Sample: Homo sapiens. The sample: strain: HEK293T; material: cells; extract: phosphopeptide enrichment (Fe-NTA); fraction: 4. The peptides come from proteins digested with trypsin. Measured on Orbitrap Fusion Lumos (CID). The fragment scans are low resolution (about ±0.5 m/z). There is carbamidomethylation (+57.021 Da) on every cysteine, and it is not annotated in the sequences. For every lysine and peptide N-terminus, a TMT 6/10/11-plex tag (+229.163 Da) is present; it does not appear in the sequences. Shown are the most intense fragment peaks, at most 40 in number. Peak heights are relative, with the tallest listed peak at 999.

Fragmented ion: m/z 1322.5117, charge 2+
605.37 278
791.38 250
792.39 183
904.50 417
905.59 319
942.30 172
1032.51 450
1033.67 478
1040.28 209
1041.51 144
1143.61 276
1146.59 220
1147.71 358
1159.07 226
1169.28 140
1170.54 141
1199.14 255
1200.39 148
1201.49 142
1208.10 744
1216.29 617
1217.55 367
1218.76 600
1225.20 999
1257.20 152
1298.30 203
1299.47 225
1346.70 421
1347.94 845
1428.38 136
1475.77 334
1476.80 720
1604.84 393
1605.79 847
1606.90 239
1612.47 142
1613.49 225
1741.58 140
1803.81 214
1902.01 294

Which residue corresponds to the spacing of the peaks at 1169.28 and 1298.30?
Peak-to-peak difference 129.02; matches glutamate (E), residue mass 129.04.

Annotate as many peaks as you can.
ion	m/z
b3+	605.37
b4+	791.38
b5+	904.50
y8-H3PO4+	942.30
b6+	1032.51
y8+	1040.28
b7+	1146.59
y9+	1169.28
y10-H3PO4+	1200.39
y10-H3PO4+ M+1	1201.49
b8+	1217.55
y10+	1298.30
b9+	1346.70
b10+	1475.77
b11+	1604.84
y13+	1612.47

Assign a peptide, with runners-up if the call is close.
FVEWLQNAEEES[Phospho]ES[Phospho]EGEEN (firm)

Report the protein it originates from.
eIF5-mimic protein 1 (BZW2, Q9Y6E2), residues 401 to 419.

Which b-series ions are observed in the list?
b3, b4, b5, b6, b7, b8, b9, b10 and b11.

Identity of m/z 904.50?
The peak at m/z 904.50 comes from b5+, that is, the first 5 residues (FVEWL), charge 1+.

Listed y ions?
y8, y9, y10 and y13.